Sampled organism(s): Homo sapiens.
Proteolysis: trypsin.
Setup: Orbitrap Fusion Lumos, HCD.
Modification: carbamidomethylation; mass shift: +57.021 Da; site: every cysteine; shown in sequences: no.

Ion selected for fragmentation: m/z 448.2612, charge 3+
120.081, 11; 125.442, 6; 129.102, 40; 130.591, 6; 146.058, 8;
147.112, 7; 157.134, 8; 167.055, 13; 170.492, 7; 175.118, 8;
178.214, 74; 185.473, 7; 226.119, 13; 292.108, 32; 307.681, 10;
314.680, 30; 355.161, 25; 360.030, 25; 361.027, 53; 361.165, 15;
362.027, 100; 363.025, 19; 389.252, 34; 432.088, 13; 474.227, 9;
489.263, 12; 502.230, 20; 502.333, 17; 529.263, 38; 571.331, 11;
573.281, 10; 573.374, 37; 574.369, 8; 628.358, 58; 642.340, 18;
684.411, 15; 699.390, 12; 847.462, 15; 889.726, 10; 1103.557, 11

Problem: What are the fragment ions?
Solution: 147.112 (y1+), 389.252 (y2+), 502.333 (y3+), 573.374 (y4+), 529.263 (b5+), 642.340 (b6+), 129.102 (y1-H2O+), 684.411 (y5-NH3+)

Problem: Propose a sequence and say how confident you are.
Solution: {"LKGDDLQAIK[+114.0429]K": "secure"}